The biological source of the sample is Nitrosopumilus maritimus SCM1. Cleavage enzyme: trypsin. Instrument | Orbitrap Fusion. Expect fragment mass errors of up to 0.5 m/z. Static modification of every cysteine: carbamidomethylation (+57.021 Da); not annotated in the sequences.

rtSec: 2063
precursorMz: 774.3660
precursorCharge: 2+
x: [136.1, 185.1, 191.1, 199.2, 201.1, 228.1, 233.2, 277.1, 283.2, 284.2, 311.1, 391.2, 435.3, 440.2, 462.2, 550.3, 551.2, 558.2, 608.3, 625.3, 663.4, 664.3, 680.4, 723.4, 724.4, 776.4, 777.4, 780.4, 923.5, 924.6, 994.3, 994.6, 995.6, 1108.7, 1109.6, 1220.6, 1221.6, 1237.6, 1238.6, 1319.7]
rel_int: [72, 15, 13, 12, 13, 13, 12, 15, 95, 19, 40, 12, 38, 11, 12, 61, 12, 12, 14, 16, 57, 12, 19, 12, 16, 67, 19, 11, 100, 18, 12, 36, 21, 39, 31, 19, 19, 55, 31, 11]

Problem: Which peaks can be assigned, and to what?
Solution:
mz,ion
435.3,y3
550.3,y4
663.4,y5
776.4,y6
923.5,y7
462.2,y7^2+
994.6,y8
1108.7,y9
1237.6,y10
311.1,b2
440.2,b3
625.3,b5
1220.6,y10-NH3
608.3,b5-NH3
283.2,a2
551.2,y4 M+1
664.3,y5 M+1
777.4,y6 M+1
924.6,y7 M+1
995.6,y8 M+1
1109.6,y9 M+1
1238.6,y10 M+1

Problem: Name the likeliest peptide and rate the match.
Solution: YFENAFLIDCQK - 99%

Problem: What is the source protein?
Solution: Guanylate cyclase domain-containing protein (Nmar_1062, A9A4I0), residues 333 to 344.

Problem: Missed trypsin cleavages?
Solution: The peptide contains none.

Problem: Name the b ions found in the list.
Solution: b2, b3 and b5.